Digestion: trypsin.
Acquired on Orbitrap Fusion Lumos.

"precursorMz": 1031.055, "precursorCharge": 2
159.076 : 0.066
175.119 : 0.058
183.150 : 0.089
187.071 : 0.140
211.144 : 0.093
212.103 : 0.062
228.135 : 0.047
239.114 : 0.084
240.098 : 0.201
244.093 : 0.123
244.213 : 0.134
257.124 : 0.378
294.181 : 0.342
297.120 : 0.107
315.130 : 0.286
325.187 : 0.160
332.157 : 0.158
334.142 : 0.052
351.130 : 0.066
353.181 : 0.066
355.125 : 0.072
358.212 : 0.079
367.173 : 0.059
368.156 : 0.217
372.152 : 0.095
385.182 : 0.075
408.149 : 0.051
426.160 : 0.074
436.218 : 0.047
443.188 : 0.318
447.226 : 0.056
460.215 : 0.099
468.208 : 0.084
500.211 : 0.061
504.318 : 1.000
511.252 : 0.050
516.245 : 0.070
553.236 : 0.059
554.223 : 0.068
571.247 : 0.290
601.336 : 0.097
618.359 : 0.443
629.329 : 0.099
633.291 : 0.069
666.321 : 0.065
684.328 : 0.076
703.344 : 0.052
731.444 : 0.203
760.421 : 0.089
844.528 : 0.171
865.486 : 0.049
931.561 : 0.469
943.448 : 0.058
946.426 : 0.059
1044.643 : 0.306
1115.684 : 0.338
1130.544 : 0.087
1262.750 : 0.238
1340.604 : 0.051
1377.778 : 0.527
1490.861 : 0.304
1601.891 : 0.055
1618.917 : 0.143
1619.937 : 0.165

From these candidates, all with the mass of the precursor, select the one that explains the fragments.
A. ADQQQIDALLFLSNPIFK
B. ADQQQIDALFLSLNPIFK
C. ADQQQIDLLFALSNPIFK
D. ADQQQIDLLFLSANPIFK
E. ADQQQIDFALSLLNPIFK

E; ADQQQIDFALSLLNPIFK.

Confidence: 0.99
Annotation:
294.181  y2
504.318  y4
618.359  y5
731.444  y6
844.528  y7
931.561  y8
1044.643  y9
1115.684  y10
1262.750  y11
1377.778  y12
1490.861  y13
1618.917  y14
187.071  b2
315.130  b3
443.188  b4
571.247  b5
684.328  b6
946.426  b8
1130.544  b10
601.336  y5-NH3
1601.891  y14-NH3
865.486  y15-NH3²⁺
297.120  b3-H2O
426.160  b4-NH3
553.236  b5-H2O
554.223  b5-NH3
666.321  b6-H2O
159.076  a2
183.150  int. PI-CO
211.144  int. PI
212.103  int. NP
228.135  int. LN
244.093  int. DQ
257.124  int. QQ
325.187  int. LNP
334.142  int. DFA
358.212  int. PIF
372.152  int. DQQ
385.182  int. QQQ
447.226  int. IDFA
500.211  int. DQQQ